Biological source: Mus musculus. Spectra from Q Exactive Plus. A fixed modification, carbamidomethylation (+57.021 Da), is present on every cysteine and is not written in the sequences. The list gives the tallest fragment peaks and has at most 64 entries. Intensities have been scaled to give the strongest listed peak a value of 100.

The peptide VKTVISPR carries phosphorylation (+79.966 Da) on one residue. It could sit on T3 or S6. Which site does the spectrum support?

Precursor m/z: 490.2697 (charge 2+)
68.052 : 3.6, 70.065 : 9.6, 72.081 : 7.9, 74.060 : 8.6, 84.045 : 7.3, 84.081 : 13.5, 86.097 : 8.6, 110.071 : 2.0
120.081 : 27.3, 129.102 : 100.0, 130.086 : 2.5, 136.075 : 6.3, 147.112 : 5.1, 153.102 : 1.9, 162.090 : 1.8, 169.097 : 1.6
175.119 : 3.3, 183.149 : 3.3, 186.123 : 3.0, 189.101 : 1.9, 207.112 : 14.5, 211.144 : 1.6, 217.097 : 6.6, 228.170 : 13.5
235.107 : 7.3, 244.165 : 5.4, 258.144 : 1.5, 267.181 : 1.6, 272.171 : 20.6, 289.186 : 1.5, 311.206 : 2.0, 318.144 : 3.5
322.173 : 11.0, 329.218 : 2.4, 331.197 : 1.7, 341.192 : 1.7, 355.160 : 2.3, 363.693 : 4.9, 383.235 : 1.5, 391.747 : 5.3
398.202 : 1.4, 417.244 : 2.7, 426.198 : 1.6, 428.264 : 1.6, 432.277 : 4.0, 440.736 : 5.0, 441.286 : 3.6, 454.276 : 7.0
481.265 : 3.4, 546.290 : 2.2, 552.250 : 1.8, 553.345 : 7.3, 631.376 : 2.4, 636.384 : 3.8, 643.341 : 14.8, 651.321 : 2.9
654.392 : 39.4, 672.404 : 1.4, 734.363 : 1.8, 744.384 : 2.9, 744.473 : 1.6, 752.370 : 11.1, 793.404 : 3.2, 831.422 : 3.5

The answer is S6, corresponding to VKTVIS(ph)PR. S6, not T3, is consistent with b3+ at 329.218, y4+ at 552.250 and y5+ at 651.321.

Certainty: 0.99
Interpreted peaks: 175.119 y1+ | 272.171 y2+ | 552.250 y4+ | 651.321 y5+ | 752.370 y6+ | 440.736 y7++ | 228.170 b2+ | 329.218 b3+ | 341.192 y3-H3PO4+ | 454.276 y4-H3PO4+ | 553.345 y5-H3PO4+ | 654.392 y6-H3PO4+ | 734.363 y6-H2O+ | 391.747 y7-H3PO4++ | 211.144 b2-NH3+ | 311.206 b3-H2O+ | 441.286 parent-H3PO4++ | 481.265 parent-H2O++ | 70.065 Imm-P | 72.081 Imm-V | 74.060 Imm-T | 84.081 Imm-K-NH3 | 86.097 Imm-L/I